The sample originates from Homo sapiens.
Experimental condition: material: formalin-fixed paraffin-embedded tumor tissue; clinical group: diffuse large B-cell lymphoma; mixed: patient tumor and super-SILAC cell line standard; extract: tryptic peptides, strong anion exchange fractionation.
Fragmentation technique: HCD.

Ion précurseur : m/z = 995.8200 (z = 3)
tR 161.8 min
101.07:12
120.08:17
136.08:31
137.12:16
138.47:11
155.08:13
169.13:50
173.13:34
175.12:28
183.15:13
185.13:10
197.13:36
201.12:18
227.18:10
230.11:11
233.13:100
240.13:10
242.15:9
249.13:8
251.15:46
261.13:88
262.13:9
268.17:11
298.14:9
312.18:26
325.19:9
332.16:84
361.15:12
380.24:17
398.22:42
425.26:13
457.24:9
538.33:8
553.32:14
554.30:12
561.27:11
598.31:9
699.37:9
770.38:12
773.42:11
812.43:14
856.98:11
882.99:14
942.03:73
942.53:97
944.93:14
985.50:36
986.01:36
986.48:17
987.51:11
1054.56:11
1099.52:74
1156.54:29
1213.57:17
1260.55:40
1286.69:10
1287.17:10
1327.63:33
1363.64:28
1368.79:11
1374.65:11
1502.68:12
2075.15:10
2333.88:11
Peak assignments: y1+ at 175.12 | y2+ at 312.18 | y3+ at 425.26 | y4+ at 553.32 | y6+ at 812.43 | y10+ at 1260.55 | y15++ at 944.93 | y18++ at 1099.52 | y19++ at 1156.54 | y22++ at 1327.63 | b2+ at 261.13 | b3+ at 332.16 | b5+ at 561.27 | b2-CH4SO+ at 197.13 | b3-CH4SO+ at 268.17 | b7-H2O+ at 770.38 | a2+ at 233.13 | int LNP at 325.19 | Q immonium at 101.07
Peptide candidates:
#1 M[+15.9949]LATQLNPLVEEEQLSSNC[+57.0215]VC[+57.0215]QIHR - 0.99
PTMs: oxidation on M1, carbamidomethylation on C19 and carbamidomethylation on C21
Formula: C123H205N37O43S3
Calculated mass: 2984.4154 Da
Share of listed intensity explained: 42%
From protein: Replication protein A 70 kDa DNA-binding subunit (RPA1, P27694)
Taxon: Homo sapiens
Measured neutral mass: 2984.438 Da